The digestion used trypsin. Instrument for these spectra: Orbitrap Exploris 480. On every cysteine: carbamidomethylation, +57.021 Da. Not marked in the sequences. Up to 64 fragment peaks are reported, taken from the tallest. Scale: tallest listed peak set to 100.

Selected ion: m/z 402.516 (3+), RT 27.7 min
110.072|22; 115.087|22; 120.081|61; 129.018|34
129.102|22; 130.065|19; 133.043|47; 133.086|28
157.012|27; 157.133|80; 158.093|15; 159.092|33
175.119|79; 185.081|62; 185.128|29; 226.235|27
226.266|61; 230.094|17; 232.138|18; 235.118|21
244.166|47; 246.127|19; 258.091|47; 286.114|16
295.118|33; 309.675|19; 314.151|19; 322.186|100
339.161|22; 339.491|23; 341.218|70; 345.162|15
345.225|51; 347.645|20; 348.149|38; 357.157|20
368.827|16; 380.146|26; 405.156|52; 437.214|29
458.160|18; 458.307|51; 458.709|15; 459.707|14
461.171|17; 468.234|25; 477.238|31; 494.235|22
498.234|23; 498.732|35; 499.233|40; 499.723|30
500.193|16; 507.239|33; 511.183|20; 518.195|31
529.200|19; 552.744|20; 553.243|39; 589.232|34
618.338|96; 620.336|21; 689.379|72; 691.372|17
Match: VPCFLAGDFR with an aluminium ion in place of three protons (+23.958 Da); the site is not settled
Reliability: 90%
Observed mass: 1204.526 Da
Labelled peaks: 120.081 = F immonium, 133.043 = C(cam) immonium, 158.093 = y1-NH3, 175.119 = y1, 286.114 = y5-H2O(2+), 295.118 = y5(2+), 322.186 = y2, 357.157 = b3, 461.171 = y3, 518.195 = y4, 589.232 = y5